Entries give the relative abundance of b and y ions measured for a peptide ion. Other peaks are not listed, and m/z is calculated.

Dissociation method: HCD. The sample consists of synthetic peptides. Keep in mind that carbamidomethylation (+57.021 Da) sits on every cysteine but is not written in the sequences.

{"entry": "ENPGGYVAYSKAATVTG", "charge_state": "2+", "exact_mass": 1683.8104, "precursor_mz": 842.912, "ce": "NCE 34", "peaks": {"177.087": [100, "y2+"], "244.093": [83, "b2+"], "276.155": [12, "y3+"], "341.146": [13, "b3+"], "455.188": [12, "b5+"], "618.252": [20, "b6+"], "647.372": [28, "y7+"], "717.320": [14, "b7+"], "721.370": [49, "y15++"], "734.404": [36, "y8+"], "788.357": [9, "b8+"], "897.468": [39, "y9+"], "968.505": [48, "y10+"], "1067.573": [21, "y11+"], "1237.585": [8, "b12+"], "1287.658": [11, "y13+"], "1308.622": [8, "b13+"], "1344.679": [13, "y14+"], "1441.732": [10, "y15+"]}}

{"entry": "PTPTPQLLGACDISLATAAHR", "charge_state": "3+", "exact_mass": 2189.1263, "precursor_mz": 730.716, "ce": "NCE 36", "peaks": {"175.119": [28, "y1+"], "199.108": [34, "b2+"], "278.154": [6, "y5++"], "312.178": [11, "y2+"], "383.215": [18, "y3+"], "397.208": [15, "b4+"], "454.252": [24, "y4+"], "555.300": [51, "y5+"], "622.320": [14, "b6+"], "626.337": [86, "y6+"], "671.830": [4, "y13++"], "735.404": [19, "b7+"], "739.421": [44, "y7+"], "826.453": [100, "y8+"], "848.488": [12, "b8+"], "897.470": [12, "y17++"], "939.537": [22, "y9+"], "976.546": [5, "b10+"], "1054.564": [24, "y10+"], "1214.595": [14, "y11+"], "1251.604": [15, "b12+"], "1285.632": [9, "y12+"], "1342.653": [37, "y13+"], "1455.737": [15, "y14+"], "1568.821": [3, "y15+"]}}

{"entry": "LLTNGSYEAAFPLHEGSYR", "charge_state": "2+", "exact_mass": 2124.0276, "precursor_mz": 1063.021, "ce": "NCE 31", "peaks": {"175.119": [6, "y1+"], "227.175": [15, "b2+"], "328.223": [4, "b3+"], "338.182": [2, "y2+"], "425.214": [2, "y3+"], "442.266": [1, "b4+"], "482.236": [20, "y4+"], "499.287": [3, "b5+"], "553.275": [2, "y9++"], "586.320": [1, "b6+"], "611.278": [15, "y5+"], "624.312": [2, "y11++"], "748.337": [20, "y6+"], "770.365": [2, "y13++"], "813.881": [2, "y14++"], "842.392": [2, "y15++"], "861.421": [7, "y7+"], "878.425": [2, "b8+"], "899.413": [4, "y16++"], "949.463": [3, "b9+"], "949.937": [8, "y17++"], "958.474": [100, "y8+"], "1006.479": [2, "y18++"], "1020.500": [3, "b10+"], "1105.542": [41, "y9+"], "1167.568": [1, "b11+"], "1176.580": [35, "y10+"], "1247.617": [34, "y11+"], "1376.659": [22, "y12+"], "1514.764": [2, "b14+"], "1539.723": [15, "y13+"], "1626.755": [7, "y14+"], "1643.806": [1, "b15+"], "1683.776": [8, "y15+"], "1797.819": [4, "y16+"], "1898.867": [3, "y17+"]}}

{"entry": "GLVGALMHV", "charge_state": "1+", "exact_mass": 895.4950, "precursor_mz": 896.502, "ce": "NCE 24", "peaks": {"255.145": [67, "y2+"], "386.186": [50, "y3+"], "398.240": [8, "b5+"], "499.270": [20, "y4+"], "511.324": [27, "b6+"], "570.307": [6, "y5+"], "627.328": [28, "y6+"], "642.364": [45, "b7+"], "726.397": [17, "y7+"], "779.423": [100, "b8+"]}}

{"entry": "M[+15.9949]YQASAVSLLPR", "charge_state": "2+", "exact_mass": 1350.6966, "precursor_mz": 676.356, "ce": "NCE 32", "peaks": {"175.119": [9, "y1+"], "272.172": [30, "y2+"], "311.106": [27, "b2+"], "385.256": [15, "y3+"], "439.165": [45, "b3+"], "498.340": [8, "y4+"], "510.202": [10, "b4+"], "585.372": [41, "y5+"], "597.234": [2, "b5+"], "668.271": [2, "b6+"], "684.440": [29, "y6+"], "755.477": [33, "y7+"], "767.339": [2, "b7+"], "842.509": [83, "y8+"], "913.547": [100, "y9+"], "1041.605": [67, "y10+"], "1204.668": [11, "y11+"]}}

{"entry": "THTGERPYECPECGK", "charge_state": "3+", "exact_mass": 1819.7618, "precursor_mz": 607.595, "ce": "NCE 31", "peaks": {"147.113": [6, "y1+"], "204.134": [11, "y2+"], "239.114": [62, "b2+"], "295.634": [1, "y5++"], "340.162": [6, "b3+"], "341.667": [1, "b6++"], "364.165": [17, "y3+"], "375.649": [1, "y6++"], "493.208": [2, "y4+"], "526.226": [1, "b5+"], "536.246": [1, "b9++"], "570.228": [3, "y9++"], "590.260": [12, "y5+"], "616.262": [5, "b10++"], "648.279": [3, "y10++"], "664.788": [1, "b11++"], "682.327": [1, "b6+"], "712.800": [2, "y11++"], "729.309": [4, "b12++"], "741.311": [30, "y12++"], "750.291": [5, "y6+"], "791.835": [100, "y13++"], "809.325": [1, "b13++"], "837.835": [2, "b14++"], "860.364": [2, "y14++"], "879.333": [1, "y7+"], "1042.397": [1, "y8+"], "1071.485": [1, "b9+"], "1139.450": [3, "y9+"], "1231.516": [1, "b10+"]}}

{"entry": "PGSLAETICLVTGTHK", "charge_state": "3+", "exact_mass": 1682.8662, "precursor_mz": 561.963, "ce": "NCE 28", "peaks": {"147.113": [10, "y1+"], "155.081": [12, "b2+"], "242.114": [9, "b3+"], "272.148": [6, "y5++"], "284.172": [12, "y2+"], "321.682": [11, "y6++"], "355.198": [11, "b4+"], "378.224": [9, "y7++"], "426.235": [14, "b5+"], "442.241": [27, "y4+"], "458.239": [49, "y8++"], "514.781": [11, "y9++"], "543.289": [100, "y5+"], "555.277": [32, "b6+"], "565.305": [11, "y10++"], "629.827": [8, "y11++"], "642.357": [83, "y6+"], "656.325": [56, "b7+"], "665.345": [20, "y12++"], "721.887": [6, "y13++"], "755.441": [52, "y7+"], "765.403": [17, "y14++"], "769.409": [29, "b8+"], "793.914": [30, "y15++"], "915.472": [74, "y8+"], "929.440": [26, "b9+"], "1028.556": [8, "y9+"], "1042.524": [19, "b10+"], "1258.646": [2, "y11+"]}}

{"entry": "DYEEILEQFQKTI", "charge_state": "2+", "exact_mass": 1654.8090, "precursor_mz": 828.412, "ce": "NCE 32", "peaks": {"132.102": [9, "y1+"], "233.150": [45, "y2+"], "279.098": [100, "b2+"], "361.245": [59, "y3+"], "408.140": [76, "b3+"], "489.303": [12, "y4+"], "537.183": [89, "b4+"], "636.372": [11, "y5+"], "650.267": [29, "b5+"], "763.351": [11, "b6+"], "892.393": [6, "b7+"], "893.473": [12, "y7+"], "1006.557": [18, "y8+"], "1020.452": [3, "b8+"], "1119.641": [7, "y9+"], "1167.520": [2, "b9+"], "1248.683": [2, "y10+"]}}

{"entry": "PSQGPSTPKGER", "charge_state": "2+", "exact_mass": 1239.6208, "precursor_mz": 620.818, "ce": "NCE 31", "peaks": {"175.119": [15, "y1+"], "185.092": [20, "b2+"], "304.162": [1, "y2+"], "313.151": [23, "b3+"], "361.183": [15, "y3+"], "370.172": [25, "b4+"], "436.235": [12, "y8++"], "464.746": [27, "y9++"], "467.225": [2, "b5+"], "489.278": [2, "y4+"], "528.775": [51, "y10++"], "533.762": [3, "b11++"], "554.257": [3, "b6+"], "572.291": [81, "y11++"], "586.331": [56, "y5+"], "655.305": [6, "b7+"], "687.378": [10, "y6+"], "774.410": [10, "y7+"], "871.463": [71, "y8+"], "928.485": [100, "y9+"], "1056.543": [17, "y10+"], "1066.516": [6, "b11+"], "1143.575": [21, "y11+"]}}

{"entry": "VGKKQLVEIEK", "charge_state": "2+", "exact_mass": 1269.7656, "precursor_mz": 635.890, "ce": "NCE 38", "peaks": {"147.113": [100, "y1+"], "157.097": [14, "b2+"], "276.155": [73, "y2+"], "285.192": [16, "b3+"], "327.719": [3, "b6++"], "377.253": [4, "b7++"], "389.239": [49, "y3+"], "413.287": [12, "b4+"], "441.774": [16, "b8++"], "493.798": [18, "y8++"], "498.316": [7, "b9++"], "518.282": [49, "y4+"], "541.346": [28, "b5+"], "557.845": [19, "y9++"], "586.356": [29, "y10++"], "617.350": [34, "y5+"], "654.430": [37, "b6+"], "730.435": [39, "y6+"], "753.498": [21, "b7+"], "858.493": [46, "y7+"], "882.541": [31, "b8+"], "986.588": [50, "y8+"], "995.625": [12, "b9+"], "1124.667": [4, "b10+"], "1171.704": [6, "y10+"]}}

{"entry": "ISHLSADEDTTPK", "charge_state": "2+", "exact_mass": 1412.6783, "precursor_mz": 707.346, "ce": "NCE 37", "peaks": {"147.113": [15, "y1+"], "201.123": [2, "b2+"], "244.166": [100, "y2+"], "338.182": [82, "b3+"], "345.213": [14, "y3+"], "362.685": [1, "b7++"], "427.206": [1, "b8++"], "446.261": [14, "y4+"], "451.266": [11, "b4+"], "484.720": [1, "b9++"], "538.298": [4, "b5+"], "561.288": [5, "y5+"], "607.288": [10, "y11++"], "609.336": [2, "b6+"], "650.804": [4, "y12++"], "690.330": [8, "y6+"], "724.362": [5, "b7+"], "805.357": [6, "y7+"], "853.405": [2, "b8+"], "876.395": [8, "y8+"], "963.427": [41, "y9+"], "968.432": [5, "b9+"], "1069.480": [1, "b10+"], "1076.511": [22, "y10+"], "1170.527": [1, "b11+"], "1213.570": [1, "y11+"], "1300.602": [1, "y12+"]}}

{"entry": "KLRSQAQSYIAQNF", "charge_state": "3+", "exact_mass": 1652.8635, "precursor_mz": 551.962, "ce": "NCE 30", "peaks": {"166.086": [44, "y1+"], "280.129": [29, "y2+"], "342.711": [1, "b6++"], "398.287": [2, "b3+"], "406.741": [6, "b7++"], "408.188": [1, "y3+"], "450.257": [18, "b8++"], "531.788": [100, "b9++"], "588.330": [98, "b10++"], "613.378": [2, "b5+"], "623.849": [52, "b11++"], "684.415": [5, "b6+"], "687.878": [34, "b12++"], "744.900": [16, "b13++"], "812.474": [8, "b7+"], "899.506": [3, "b8+"], "1062.569": [14, "b9+"], "1175.653": [4, "b10+"], "1246.690": [5, "b11+"]}}